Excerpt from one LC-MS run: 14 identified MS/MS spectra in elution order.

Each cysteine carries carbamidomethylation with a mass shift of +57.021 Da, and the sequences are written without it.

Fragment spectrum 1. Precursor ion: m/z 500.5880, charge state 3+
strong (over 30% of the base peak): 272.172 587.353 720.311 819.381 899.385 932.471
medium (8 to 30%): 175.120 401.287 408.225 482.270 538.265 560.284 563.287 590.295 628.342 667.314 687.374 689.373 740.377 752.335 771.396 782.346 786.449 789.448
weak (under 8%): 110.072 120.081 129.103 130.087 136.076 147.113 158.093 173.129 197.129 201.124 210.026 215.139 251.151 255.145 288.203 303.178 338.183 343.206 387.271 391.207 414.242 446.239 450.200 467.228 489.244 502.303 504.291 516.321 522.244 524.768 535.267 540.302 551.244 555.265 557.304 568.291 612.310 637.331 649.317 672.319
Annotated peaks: imm(H) 110.072; y1-NH3 158.093; y1 175.120; y4 489.244; y9++ 535.267; a5 540.302; y5 560.284; b10++ 563.287; b5 568.291; b11-NH3++ 590.295; y6 720.311; y7 819.381; y8 932.471
Best match: IGM[+15.9949]LHIVCANAER
ID confidence: almost certain, 99%
Lower-ranked matches: none close
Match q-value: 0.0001

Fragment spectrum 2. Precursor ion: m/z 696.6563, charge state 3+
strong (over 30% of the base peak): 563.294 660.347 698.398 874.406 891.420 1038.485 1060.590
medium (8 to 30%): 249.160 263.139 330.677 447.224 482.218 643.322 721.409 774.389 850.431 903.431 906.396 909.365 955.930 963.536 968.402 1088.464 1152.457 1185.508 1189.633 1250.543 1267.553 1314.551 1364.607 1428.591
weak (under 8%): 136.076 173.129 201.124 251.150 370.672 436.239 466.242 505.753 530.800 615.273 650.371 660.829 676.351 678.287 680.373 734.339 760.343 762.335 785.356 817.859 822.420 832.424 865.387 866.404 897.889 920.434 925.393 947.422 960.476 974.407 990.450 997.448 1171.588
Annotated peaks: imm(Y) 136.076; a2 249.160; y6++ 330.677; y4 466.242; y5 563.294; y6-NH3 643.322; y6 660.347; y7 774.389; b7-NH3 874.406; b7 891.420; y15-NH3++ 897.889; y8 903.431; y15++ 906.396; b8 1038.485; b9 1185.508; b10 1314.551; b11-CH4SO 1364.607; b11 1428.591
Best match: LYIDRDDFM[+15.9949]ENPPAGYR
ID confidence: almost certain, 99%
Lower-ranked matches: none close
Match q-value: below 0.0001
From protein: glutamine--tRNA ligase (BN1205_007070, B6KTZ0)
Protein's organism: Toxoplasma gondii

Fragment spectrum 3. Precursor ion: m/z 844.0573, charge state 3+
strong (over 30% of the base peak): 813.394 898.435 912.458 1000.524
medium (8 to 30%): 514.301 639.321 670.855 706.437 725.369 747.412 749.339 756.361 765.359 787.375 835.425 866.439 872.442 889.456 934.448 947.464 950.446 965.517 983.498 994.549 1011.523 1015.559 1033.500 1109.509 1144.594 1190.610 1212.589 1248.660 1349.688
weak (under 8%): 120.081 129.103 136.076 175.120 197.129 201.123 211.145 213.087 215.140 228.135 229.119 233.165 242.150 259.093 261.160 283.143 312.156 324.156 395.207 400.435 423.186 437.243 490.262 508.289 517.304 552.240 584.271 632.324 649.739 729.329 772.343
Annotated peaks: imm(Y) 136.076; y1 175.120; b2 259.093; int(PPE) 324.156; y3 395.207; y4 508.289; int(PPEIM[+15.9949]) 584.271; y5 639.321; y7 813.394; y16-CH4SO++ 866.439; y16++ 898.435; y8 912.458; y9 1011.523; y11 1212.589
Best match: EEVTEM[+15.9949]PPEIM[+15.9949]SNVVSSMLYGR
ID confidence: highly likely, 90%
Lower-ranked matches: none close
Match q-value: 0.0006

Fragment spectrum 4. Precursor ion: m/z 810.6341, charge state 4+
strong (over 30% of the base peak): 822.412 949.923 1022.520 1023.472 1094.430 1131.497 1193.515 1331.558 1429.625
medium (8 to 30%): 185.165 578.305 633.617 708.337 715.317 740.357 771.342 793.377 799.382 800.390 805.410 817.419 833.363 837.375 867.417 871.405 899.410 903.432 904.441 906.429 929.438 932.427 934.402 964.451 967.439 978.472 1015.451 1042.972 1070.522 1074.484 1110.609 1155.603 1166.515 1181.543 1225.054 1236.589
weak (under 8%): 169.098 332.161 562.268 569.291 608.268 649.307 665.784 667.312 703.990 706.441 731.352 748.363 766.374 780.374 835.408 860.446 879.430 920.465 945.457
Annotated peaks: int(PA) 169.098; a2 185.165; int(PAY) 332.161; int(PEKDV) 569.291; y5 608.268; y15+++ 633.617; y10++ 665.784; int(PAYTFS) 667.312; y11++ 715.317; y6 771.342; y22+++ 899.410; y7 934.402; y15++ 949.923; b24+++ 964.451; y16++ 1023.472; y8 1094.430; y18++ 1131.497; y9 1193.515; y11 1429.625
Best match: VLPAYTFSVSEFPEKDVHVCYYCVDSK
ID confidence: highly likely, 90%
Lower-ranked matches: none close
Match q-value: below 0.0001
From protein: SRS domain-containing protein (TGRH88_038660, A0A7J6K0Q8)
Protein's organism: Toxoplasma gondii

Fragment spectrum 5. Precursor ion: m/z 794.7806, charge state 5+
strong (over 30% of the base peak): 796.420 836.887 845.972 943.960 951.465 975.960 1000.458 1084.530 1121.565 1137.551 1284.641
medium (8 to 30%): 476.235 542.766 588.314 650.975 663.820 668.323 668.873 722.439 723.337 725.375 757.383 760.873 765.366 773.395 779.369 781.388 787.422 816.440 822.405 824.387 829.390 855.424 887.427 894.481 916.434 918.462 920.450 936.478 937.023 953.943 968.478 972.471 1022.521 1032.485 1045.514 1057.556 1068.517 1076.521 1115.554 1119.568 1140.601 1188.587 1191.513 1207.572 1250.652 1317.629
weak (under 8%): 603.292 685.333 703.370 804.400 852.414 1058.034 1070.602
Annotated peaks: y8++ 476.235; y5 588.314; y17+++ 650.975; y6 725.375; y13++ 760.873; b15++ 779.369; b16++ 836.887; y17-CH4SO++ 943.960; y8 951.465; b18++ 953.943; y17++ 975.960; y18++ 1032.485; y10 1121.565; y11 1284.641
Best match: THSDSKPYGPMSVGLDFSLPGM[+15.9949]EHVYGIPEHADNLR
ID confidence: highly likely, 90%
Lower-ranked matches: none close
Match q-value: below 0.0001
From protein: Neutral alpha-glucosidase AB (GANAB, Q14697)
Protein's organism: Homo sapiens

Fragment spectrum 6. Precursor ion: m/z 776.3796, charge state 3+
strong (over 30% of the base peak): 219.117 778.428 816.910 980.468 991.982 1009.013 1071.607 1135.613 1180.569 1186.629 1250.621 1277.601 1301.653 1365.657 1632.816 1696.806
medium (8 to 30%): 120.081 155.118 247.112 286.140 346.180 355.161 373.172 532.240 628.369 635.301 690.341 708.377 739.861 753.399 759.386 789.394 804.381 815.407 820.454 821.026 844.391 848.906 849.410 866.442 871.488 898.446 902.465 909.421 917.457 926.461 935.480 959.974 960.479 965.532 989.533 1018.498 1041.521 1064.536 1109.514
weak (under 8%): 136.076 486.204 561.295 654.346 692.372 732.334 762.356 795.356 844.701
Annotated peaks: a2 219.117; b2 247.112; int(VDA) 286.140; b3 346.180; int(DKE-H2O) 355.161; int(DKE) 373.172; b5 532.240; b7-CH4SO 654.346; y6 692.372; y13++ 739.861; y15-CH4SO++ 816.910; y7 820.454; y15++ 848.906; y15++ isotope 849.410; y16-CH4SO++ 866.442; y8-CH4SO 871.488; y16++ 898.446; y8 935.480; y10-CH4SO 1071.607; y10 1135.613; y11-CH4SO 1186.629; y11 1250.621; y12-CH4SO 1301.653; y12 1365.657; y15-CH4SO 1632.816; y15 1696.806
Best match: M[+15.9949]VVDAVSMLDDSLDKEM[+15.9949]IGVK
ID confidence: almost certain, 99%
Lower-ranked matches: none close
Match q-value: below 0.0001
From protein: T-complex protein 1 subunit eta (BN1205_054440, A0A125YFZ4)
Protein's organism: Toxoplasma gondii

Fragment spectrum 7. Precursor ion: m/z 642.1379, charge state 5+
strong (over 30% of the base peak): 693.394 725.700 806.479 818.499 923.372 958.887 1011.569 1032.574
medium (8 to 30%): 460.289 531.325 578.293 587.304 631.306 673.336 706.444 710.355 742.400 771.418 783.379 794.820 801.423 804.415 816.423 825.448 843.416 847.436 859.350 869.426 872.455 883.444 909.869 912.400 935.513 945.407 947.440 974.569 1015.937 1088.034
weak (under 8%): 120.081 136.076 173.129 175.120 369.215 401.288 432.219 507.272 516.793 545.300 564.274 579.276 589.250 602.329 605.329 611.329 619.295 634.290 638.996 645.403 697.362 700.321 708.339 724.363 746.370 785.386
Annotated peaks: imm(Y) 136.076; y1 175.120; y3 401.288; y8++ 516.793; b17+++ 587.304; b12++ 619.295; y5 693.394; b14++ 724.363; b21+++ 725.700; y6 806.479; y14++ 816.423; y7 935.513; y8 1032.574; b21++ 1088.034
Best match: HGEEGSRPTGTKPLQALATQDPELYELLR
ID confidence: highly likely, 90%
Lower-ranked matches: none close
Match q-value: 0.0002
From protein: Serine hydroxymethyltransferase (BN1205_063010, B9Q6U0)
Protein's organism: Toxoplasma gondii

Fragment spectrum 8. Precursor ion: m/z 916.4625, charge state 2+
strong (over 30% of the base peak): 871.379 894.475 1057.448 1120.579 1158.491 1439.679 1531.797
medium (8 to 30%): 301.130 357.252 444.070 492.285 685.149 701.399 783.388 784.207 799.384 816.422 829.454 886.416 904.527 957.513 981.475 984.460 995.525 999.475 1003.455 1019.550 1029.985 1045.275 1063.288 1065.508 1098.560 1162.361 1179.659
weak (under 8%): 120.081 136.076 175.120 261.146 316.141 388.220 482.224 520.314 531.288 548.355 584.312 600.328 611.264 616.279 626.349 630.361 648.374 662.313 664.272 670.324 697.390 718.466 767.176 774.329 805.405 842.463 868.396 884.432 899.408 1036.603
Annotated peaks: imm(F) 120.081; imm(Y) 136.076; b2 301.130; y3 357.252; y4 520.314; y5 648.374; b5 664.272; y12 1531.797
Best match: YHTDFYMLLQYPLK
ID confidence: highly likely, 90%
Lower-ranked matches: none close
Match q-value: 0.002
From protein: aspartate--tRNA ligase (BN1205_046930, V4ZGI5)
Protein's organism: Toxoplasma gondii

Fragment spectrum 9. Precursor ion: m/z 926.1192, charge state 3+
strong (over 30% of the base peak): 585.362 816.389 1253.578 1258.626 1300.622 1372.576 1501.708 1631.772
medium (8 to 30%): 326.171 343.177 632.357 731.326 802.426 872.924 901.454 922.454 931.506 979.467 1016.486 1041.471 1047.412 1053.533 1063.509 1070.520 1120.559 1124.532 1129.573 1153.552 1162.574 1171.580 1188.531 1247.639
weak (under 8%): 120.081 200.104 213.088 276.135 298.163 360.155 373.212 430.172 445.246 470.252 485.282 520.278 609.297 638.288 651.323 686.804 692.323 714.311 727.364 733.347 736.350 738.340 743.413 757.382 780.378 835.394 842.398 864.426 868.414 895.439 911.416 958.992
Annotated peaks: imm(F) 120.081; b2 200.104; int(PDI) 326.171; int(FPD) 360.155; int(IPAY) 445.246; y5 585.362; y15++ 816.389; y16-NH3++ 864.426; y16++ 872.924; y9 901.454; y10 1016.486; y11 1153.552; y12 1300.622; y15 1631.772
Best match: AQMQTLFPDIPAYFHDSGGDPEVIK
ID confidence: highly likely, 90%
Lower-ranked matches: none close
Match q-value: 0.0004

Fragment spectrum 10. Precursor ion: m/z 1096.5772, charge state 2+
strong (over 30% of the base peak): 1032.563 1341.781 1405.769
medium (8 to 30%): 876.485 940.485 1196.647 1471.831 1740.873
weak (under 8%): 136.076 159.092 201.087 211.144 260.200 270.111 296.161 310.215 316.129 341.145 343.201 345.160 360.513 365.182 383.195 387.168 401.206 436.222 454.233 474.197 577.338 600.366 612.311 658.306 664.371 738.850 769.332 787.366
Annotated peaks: imm(W) 159.092; b2 201.087; y2 260.200; b3-H2O 296.161; int(PLV) 310.215; int(ALSA) 343.201; int(SAW) 345.160; b4-H2O 383.195; int(AWE) 387.168; b4 401.206; b5-H2O 454.233; int(SAWE) 474.197; y6 664.371; b7 787.366; y8-CH4SO 876.485; y8 940.485; y13-CH4SO 1341.781; y13 1405.769
Best match: EALSAWEPLVGVFEGM[+15.9949]TVLK
ID confidence: highly likely, 90%
Lower-ranked matches: none close
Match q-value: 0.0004
From protein: Myosin-D (Q9XYF6)
Protein's organism: Toxoplasma gondii

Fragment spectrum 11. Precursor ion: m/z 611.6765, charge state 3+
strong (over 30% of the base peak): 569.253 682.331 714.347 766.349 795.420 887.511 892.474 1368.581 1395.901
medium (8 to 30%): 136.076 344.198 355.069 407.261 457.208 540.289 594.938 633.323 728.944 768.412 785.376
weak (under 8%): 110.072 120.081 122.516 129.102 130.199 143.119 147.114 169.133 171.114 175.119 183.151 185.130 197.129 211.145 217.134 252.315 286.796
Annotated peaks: imm(F) 120.081; y1 175.119; b2 185.130; y4 569.253; y5 682.331; y6 795.420; y7 892.474
Best match: LATGLGLAPFPLLFCSR
ID confidence: highly likely, 90%
Lower-ranked matches: none close
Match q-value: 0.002

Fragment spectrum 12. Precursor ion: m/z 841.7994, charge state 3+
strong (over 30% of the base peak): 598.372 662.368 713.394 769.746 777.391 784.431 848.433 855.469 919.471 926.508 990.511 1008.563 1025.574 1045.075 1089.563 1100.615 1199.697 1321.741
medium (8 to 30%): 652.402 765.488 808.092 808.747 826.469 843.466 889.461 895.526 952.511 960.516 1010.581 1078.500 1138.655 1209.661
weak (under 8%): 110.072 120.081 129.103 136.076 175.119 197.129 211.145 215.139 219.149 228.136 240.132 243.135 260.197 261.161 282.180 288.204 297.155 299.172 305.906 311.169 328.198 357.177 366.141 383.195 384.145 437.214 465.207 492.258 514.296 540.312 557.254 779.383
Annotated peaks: y1 175.119; a2 215.139; b2 243.135; b5-H2O++ 282.180; int(NIA) 299.172; y3-NH3 328.198; int(LEN) 357.177; y4 492.258; y6-CH4SO 598.372; b6 652.402; y6 662.368; y7-CH4SO 713.394; b7 765.488; y7 777.391; y8-CH4SO 784.431; y8 848.433; y9-CH4SO 855.469; y9 919.471; y10-CH4SO 926.508; y10 990.511; b9 1008.563; y11-CH4SO 1025.574; y11 1089.563; y12-CH4SO 1138.655; b12 1321.741
Best match: IEKPIALENIAEIVAAADGIM[+15.9949]VAR
ID confidence: almost certain, 99%
Lower-ranked matches: none close
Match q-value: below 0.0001
From protein: pyruvate kinase (BN1205_105190, B6KVA2)
Protein's organism: Toxoplasma gondii

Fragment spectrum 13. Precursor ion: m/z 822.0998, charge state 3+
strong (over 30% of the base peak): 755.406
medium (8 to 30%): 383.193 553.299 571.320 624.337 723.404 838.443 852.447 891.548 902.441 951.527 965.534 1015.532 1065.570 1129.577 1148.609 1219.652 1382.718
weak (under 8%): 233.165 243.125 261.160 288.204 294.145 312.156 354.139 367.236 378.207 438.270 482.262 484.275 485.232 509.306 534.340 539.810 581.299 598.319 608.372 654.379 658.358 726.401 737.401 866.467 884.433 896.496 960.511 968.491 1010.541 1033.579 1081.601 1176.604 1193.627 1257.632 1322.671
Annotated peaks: y2 288.204; b3-H2O 294.145; b3 312.156; int(PVAV) 367.236; y7++ 378.207; b4 383.193; int(PVAVA) 438.270; b5 482.262; int(LLEQ) 484.275; int(PVAVAA) 509.306; b6 553.299; y5 571.320; b7 624.337; y6 658.358; b8 723.404; y7-H2O 737.401; y7 755.406; y8-CH4SO 838.443; b9 852.447; y8-H2O 884.433; y8 902.441; y9-CH4SO 951.527; b10 965.534; y9 1015.532; y10-CH4SO 1065.570; y10 1129.577; y11-CH4SO 1193.627; y11 1257.632; y12-CH4SO 1322.671
Best match: DPVAVAAVELLEQNLM[+15.9949]PSPGELR
ID confidence: almost certain, 99%
Lower-ranked matches: none close
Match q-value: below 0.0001
From protein: Pyridine nucleotide-disulfide oxidoreductase domain-containing protein (BN1205_040660, B6KNZ3)
Protein's organism: Toxoplasma gondii

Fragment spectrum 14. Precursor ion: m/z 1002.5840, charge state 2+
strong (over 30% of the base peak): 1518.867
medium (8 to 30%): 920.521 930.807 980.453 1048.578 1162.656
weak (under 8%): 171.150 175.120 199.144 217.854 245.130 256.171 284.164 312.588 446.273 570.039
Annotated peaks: a2 171.150; y1 175.120; b2 199.144; int(PF) 245.130; y4 446.273; y8 920.521; y9 1048.578; y13 1518.867
Best match: VVLSSPFLLQFLVDTVAR
ID confidence: highly likely, 90%
Lower-ranked matches: none close
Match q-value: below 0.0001
From protein: HEAT repeat-containing protein 1 (BN1205_095120, B6KAG9)
Protein's organism: Toxoplasma gondii

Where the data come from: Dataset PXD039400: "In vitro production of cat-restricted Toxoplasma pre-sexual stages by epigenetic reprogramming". Organisms in this study: Homo sapiens and Toxoplasma gondii RH. enzyme=trypsin. What were the spectra measured on? Q Exactive HF.